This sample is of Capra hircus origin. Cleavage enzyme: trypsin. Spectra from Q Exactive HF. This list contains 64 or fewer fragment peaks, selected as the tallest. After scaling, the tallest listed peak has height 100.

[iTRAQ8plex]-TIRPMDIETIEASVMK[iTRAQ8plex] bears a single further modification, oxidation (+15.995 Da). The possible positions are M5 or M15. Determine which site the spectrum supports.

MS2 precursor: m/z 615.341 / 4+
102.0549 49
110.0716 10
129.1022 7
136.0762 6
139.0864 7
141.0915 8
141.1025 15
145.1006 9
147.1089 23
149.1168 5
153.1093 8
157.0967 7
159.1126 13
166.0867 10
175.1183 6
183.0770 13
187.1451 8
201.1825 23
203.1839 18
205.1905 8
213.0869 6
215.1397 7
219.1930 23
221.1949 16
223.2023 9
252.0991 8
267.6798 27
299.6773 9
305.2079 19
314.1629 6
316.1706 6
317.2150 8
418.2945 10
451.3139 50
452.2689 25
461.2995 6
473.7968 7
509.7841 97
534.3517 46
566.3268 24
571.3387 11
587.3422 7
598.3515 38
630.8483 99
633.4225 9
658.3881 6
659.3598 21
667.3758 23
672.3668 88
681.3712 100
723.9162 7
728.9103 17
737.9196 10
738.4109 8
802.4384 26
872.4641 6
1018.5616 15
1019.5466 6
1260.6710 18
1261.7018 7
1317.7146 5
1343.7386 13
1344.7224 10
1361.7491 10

The position is M15, as in [iTRAQ8plex]-TIRPMDIETIEASVM[Oxidation]K[iTRAQ8plex]. Ion evidence (b(6)++ at 509.7841, b(8)++ at 630.8483 and b(9)++ at 681.3712) fits M15, not M5.

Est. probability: 0.99
Ion assignments:
451.3139 y(1)
598.3515 y(2)
299.6773 y(2)++
452.2689 b(5)++
1018.5616 b(6)
509.7841 b(6)++
566.3268 b(7)++
1260.6710 b(8)
630.8483 b(8)++
1361.7491 b(9)
681.3712 b(9)++
737.9196 b(10)++
802.4384 b(11)++
534.3517 y(2)-CH4SO
267.6798 y(2)-CH4SO++
633.4225 y(3)-CH4SO
1343.7386 b(9)-H2O
1344.7224 b(9)-NH3
672.3668 b(9)-H2O++
728.9103 b(10)-H2O++
872.4641 b(13)-H2O++
187.1451 int TI-CO
215.1397 int TI
102.0549 imm. E